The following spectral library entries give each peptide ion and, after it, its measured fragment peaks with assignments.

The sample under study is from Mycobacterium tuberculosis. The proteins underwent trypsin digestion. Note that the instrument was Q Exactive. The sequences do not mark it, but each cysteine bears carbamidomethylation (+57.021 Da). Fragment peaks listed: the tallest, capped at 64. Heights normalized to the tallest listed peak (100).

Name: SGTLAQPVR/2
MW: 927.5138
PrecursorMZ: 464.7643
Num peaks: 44
101.0717 6 imm. Q
110.0715 5
113.2894 5
122.1013 7
129.1023 14
130.0859 6
134.9018 5
136.0751 11
143.0811 5
145.8227 5
147.1130 10
149.0456 10
151.0423 4
163.1320 9
167.0556 18
169.0530 6
173.0907 5
175.1179 19 y1
183.1487 18
183.1673 4
187.1430 8
200.1038 5
201.2268 4
213.3641 37
223.0648 9
225.0414 7
228.0985 10 b3-H2O
246.1083 9 b3
304.9946 8
311.4247 5
313.1844 9
343.0185 9
359.0253 30
360.9770 7
361.0288 100
362.0256 21
371.2412 13 y3
431.0881 28
499.2994 6 y4
570.3260 30 y5
571.3364 7
577.2611 8
603.3198 6
683.4163 12 y6
ID confidence: high